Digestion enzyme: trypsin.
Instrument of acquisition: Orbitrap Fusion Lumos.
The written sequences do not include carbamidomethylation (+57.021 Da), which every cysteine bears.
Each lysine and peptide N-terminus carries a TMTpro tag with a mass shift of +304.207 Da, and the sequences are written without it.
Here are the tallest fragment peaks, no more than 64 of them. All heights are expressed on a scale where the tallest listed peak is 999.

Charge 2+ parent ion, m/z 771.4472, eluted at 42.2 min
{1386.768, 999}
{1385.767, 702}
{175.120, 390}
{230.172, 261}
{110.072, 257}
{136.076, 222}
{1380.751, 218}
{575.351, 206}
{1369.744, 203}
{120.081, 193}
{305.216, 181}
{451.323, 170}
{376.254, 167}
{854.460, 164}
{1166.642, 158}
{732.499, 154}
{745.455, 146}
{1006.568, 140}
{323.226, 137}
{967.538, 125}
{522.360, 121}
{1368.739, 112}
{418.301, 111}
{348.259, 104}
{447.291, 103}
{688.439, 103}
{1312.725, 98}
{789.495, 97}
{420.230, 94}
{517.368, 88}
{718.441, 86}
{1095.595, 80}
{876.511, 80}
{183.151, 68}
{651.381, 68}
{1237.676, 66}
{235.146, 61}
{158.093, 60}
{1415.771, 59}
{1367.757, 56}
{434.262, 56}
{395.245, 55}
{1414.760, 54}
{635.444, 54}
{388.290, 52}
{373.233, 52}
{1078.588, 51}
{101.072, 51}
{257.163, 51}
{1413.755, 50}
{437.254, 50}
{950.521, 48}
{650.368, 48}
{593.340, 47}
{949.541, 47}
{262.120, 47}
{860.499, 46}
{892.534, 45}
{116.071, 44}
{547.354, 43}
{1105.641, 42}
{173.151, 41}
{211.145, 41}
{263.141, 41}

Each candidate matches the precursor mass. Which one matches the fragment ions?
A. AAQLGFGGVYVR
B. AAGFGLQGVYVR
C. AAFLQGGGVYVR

Candidate A: AAQLGFGGVYVR. Count of matched b and y ions: 18 for A, 12 for B and 13 for C.

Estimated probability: 0.99
Matched peaks: 175.120 -> y1 | 437.254 -> y3 | 593.340 -> y5 | 650.368 -> y6 | 854.460 -> y8 | 967.538 -> y9 | 1095.595 -> y10 | 1166.642 -> y11 | 376.254 -> b1 | 447.291 -> b2 | 575.351 -> b3 | 688.439 -> b4 | 745.455 -> b5 | 892.534 -> b6 | 949.541 -> b7 | 1006.568 -> b8 | 1105.641 -> b9 | 1367.757 -> b11 | 158.093 -> y1-NH3 | 257.163 -> y2-NH3 | 420.230 -> y3-NH3 | 950.521 -> y9-NH3 | 1078.588 -> y10-NH3 | 348.259 -> a1 | 547.354 -> a3 | 262.120 -> internal-GFG | 101.072 -> immonium Q | 120.081 -> immonium F | 136.076 -> immonium Y | 305.216 -> tag ion